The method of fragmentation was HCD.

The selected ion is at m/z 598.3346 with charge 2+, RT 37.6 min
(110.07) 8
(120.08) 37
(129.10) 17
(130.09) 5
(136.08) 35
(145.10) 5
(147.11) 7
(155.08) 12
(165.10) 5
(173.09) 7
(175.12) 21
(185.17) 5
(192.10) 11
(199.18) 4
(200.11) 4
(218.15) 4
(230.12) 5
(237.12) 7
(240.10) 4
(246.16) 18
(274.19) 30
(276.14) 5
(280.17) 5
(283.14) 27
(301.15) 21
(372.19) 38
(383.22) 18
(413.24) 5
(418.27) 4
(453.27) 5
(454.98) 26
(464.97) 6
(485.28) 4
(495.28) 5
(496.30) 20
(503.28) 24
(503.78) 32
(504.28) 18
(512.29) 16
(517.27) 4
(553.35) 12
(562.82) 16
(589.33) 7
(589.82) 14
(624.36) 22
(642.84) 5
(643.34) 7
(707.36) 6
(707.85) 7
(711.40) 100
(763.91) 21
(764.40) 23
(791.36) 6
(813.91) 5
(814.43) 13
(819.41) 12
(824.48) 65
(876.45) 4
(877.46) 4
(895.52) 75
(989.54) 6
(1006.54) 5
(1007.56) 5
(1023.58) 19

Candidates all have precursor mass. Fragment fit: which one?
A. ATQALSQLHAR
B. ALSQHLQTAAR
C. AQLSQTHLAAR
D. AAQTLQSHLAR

Answer: A, ATQALSQLHAR.

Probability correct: 99%
Fragment ions:
711.40	y6
895.52	y8
824.48	y7
372.19	b4
503.78	y9-NH3++
283.14	b3-H2O
503.28	y9-H2O++
624.36	y5
301.15	b3
175.12	y1
496.30	y4
1023.58	y9
246.16	y2
383.22	y3
512.29	y9++
562.82	y10++
589.82	p-NH3++
155.08	b2-H2O
110.07	imm(H)
173.09	b2
589.33	p-H2O++
145.10	a2
230.12	internal TQ
1006.54	y9-NH3
200.11	internal QA
485.28	b5